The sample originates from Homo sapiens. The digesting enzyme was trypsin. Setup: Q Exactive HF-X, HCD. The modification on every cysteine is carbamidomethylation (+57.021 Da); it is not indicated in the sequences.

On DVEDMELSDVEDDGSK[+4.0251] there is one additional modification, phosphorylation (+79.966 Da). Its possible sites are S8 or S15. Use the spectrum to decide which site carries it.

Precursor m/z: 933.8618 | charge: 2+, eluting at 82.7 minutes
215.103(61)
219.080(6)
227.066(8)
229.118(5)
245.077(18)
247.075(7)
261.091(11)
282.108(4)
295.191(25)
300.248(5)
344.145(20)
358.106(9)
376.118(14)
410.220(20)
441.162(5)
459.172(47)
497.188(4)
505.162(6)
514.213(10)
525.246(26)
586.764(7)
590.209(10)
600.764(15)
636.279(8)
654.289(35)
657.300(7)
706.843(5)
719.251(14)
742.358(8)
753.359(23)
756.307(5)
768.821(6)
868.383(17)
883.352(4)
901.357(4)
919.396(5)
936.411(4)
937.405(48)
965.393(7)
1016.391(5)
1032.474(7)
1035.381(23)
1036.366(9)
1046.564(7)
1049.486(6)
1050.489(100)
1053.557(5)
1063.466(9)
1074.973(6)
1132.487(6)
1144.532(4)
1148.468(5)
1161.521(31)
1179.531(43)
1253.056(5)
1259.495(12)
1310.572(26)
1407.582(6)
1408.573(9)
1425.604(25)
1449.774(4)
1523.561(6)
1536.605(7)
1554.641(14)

ion(s): y3+ at 295.191, y5+ at 525.246 and y6+ at 654.289 | fits: S8 | does not fit: S15. S8 carries the modification: DVEDMELS[+79.9663]DVEDDGSK[+4.0251].

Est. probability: 99%
Labelled peaks: {"y10-H3PO4+": 1050.489, "b2+": 215.103, "y9-H3PO4+": 937.405, "b4+": 459.172, "y11-H3PO4+": 1179.531, "y6+": 654.289, "y12-H3PO4+": 1310.572, "y5+": 525.246, "y3+": 295.191, "y13-H3PO4+": 1425.604, "y7+": 753.359, "y9+": 1035.381, "y4+": 410.220, "b3+": 344.145, "int ED": 245.077, "y8+": 868.383, "int EDM": 376.118, "b6+": 719.251, "y14-H3PO4+": 1554.641, "y11-H2O+": 1259.495, "int ME": 261.091, "b5+": 590.209, "int EDM-H2O": 358.106, "int ED-H2O": 227.066, "y6-H2O+": 636.279, "int DM": 247.075, "int DM-CO": 219.080, "int EDME": 505.162, "y13+": 1523.561, "b9-H3PO4+": 1016.391, "b4-H2O+": 441.162, "y10+": 1148.468, "int VE": 229.118, "b8-H3PO4+": 901.357}